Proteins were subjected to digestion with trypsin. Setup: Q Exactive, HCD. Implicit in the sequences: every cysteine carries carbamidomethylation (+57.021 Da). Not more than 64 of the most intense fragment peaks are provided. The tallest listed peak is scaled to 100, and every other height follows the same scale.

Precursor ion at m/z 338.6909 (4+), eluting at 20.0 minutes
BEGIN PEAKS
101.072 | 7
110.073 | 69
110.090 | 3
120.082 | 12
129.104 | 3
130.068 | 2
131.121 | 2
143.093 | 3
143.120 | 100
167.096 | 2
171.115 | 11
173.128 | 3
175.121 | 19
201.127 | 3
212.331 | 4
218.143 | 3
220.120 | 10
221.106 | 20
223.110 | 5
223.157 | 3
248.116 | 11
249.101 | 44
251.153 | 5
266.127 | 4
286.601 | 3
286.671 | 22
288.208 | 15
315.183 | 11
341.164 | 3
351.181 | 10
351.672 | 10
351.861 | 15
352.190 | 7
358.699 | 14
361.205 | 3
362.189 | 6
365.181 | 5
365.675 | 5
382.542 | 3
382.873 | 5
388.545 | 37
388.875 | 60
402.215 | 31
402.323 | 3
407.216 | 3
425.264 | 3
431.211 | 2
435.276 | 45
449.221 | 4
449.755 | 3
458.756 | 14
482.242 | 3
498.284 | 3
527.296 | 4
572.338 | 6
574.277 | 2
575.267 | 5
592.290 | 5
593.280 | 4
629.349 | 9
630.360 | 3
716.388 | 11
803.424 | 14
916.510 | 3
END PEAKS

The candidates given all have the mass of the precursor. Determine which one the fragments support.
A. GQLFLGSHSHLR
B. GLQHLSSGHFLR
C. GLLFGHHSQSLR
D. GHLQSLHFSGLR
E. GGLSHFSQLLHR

Choice B, GLQHLSSGHFLR.

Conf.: 99%
Peak annotations: 143.120 a2; 110.073 immonium H; 435.276 y3; 402.215 y7^2; 286.671 y4^2; 175.121 y1; 288.208 y2; 351.861 y9^3; 458.756 y8^2; 358.699 y6^2; 803.424 y7; 120.082 immonium F; 171.115 b2; 716.388 y6; 315.183 y5^2; 629.349 y5; 101.072 immonium Q; 572.338 y4; 251.153 int. HL; 266.127 int. QH; 527.296 y9^2; 223.157 int. HL-28; 201.127 int. LS; 218.143 y3^2; 449.755 y8-18^2; 916.510 y8